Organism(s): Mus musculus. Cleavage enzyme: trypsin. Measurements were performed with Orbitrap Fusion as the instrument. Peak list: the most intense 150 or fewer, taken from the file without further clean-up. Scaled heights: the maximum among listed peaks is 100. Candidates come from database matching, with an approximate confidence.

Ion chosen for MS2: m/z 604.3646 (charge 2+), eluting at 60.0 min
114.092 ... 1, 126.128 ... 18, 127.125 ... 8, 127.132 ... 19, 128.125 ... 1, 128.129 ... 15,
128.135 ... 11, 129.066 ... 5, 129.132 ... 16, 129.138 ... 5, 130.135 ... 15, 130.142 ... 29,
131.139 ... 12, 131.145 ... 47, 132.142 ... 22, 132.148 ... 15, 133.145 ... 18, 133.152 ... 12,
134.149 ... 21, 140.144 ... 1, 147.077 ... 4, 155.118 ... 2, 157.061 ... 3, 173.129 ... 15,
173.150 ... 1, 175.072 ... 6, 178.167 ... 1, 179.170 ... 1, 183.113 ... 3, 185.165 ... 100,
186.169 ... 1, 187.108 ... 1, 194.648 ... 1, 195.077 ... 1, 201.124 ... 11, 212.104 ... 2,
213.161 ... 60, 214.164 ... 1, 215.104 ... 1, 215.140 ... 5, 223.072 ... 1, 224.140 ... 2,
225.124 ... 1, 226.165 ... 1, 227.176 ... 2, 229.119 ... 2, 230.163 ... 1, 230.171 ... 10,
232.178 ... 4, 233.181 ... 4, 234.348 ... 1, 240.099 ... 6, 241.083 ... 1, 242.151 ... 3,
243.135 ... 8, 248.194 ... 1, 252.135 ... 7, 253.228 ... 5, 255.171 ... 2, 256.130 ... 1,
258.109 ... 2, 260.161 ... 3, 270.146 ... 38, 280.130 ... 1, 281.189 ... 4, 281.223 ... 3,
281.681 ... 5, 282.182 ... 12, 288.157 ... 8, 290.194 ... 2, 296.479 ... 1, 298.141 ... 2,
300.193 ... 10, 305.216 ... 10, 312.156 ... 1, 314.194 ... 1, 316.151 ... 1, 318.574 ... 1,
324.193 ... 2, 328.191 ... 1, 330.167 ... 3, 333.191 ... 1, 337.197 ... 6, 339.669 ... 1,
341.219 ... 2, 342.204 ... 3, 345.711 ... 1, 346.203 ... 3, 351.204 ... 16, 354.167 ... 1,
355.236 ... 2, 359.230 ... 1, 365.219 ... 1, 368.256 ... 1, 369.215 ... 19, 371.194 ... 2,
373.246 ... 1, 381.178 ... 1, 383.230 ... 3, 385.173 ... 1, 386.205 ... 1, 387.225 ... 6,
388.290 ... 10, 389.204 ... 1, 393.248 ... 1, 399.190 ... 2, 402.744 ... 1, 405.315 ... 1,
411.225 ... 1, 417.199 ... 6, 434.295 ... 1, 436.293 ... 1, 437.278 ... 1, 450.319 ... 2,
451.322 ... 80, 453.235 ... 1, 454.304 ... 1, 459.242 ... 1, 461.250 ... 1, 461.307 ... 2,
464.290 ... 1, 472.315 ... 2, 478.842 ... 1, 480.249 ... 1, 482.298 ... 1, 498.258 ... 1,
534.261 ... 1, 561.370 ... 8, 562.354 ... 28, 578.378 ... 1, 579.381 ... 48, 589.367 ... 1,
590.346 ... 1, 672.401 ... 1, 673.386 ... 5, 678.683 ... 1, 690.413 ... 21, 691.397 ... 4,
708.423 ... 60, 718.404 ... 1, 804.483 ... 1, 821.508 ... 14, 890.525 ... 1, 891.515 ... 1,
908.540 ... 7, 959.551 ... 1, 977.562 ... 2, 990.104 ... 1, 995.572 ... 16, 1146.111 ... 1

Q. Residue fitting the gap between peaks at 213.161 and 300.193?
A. A gap of 87.032 fits serine (S), residue mass 87.032.

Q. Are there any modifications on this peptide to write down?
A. The answer is yes: a TMTpro tag on K8.

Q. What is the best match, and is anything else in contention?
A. VISSIEQK(+304.21) (prob. 0.98)

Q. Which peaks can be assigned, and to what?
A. 451.322 -> y1; 579.381 -> y2; 708.423 -> y3; 821.508 -> y4; 908.540 -> y5; 995.572 -> y6; 213.161 -> b2; 300.193 -> b3; 387.225 -> b4; 434.295 -> y1-NH3; 561.370 -> y2-H2O; 562.354 -> y2-NH3; 690.413 -> y3-H2O; 691.397 -> y3-NH3; 804.483 -> y4-NH3; 402.744 -> y4-NH3(2+); 890.525 -> y5-H2O; 891.515 -> y5-NH3; 977.562 -> y6-H2O; 282.182 -> b3-H2O; 369.215 -> b4-H2O; 482.298 -> b5-H2O; 185.165 -> a2; 359.230 -> a4; 147.077 -> internal SS-CO; 157.061 -> internal SS-H2O; 173.129 -> internal IS-CO; 175.072 -> internal SS; 183.113 -> internal IS-H2O; 201.124 -> internal IS; 215.140 -> internal IE-CO; 225.124 -> internal IE-H2O; 240.099 -> internal EQ-H2O; 243.135 -> internal IE; 258.109 -> internal EQ; 270.146 -> internal ISS-H2O; 288.157 -> internal ISS; 312.156 -> internal SIE-H2O; 330.167 -> internal SIE; 371.194 -> internal IEQ; 417.199 -> internal SSIE; 305.216 -> cleaved tag; 126.128 -> tag reporter; 127.125 -> tag reporter; 127.132 -> tag reporter; 128.125 -> tag reporter; 128.129 -> tag reporter; 128.135 -> tag reporter; 129.132 -> tag reporter; 129.138 -> tag reporter; 130.135 -> tag reporter; 130.142 -> tag reporter; 131.139 -> tag reporter; 131.145 -> tag reporter; 132.142 -> tag reporter; 132.148 -> tag reporter; 133.145 -> tag reporter; 133.152 -> tag reporter; 134.149 -> tag reporter; 186.169 -> a2 13C; 214.164 -> b2 13C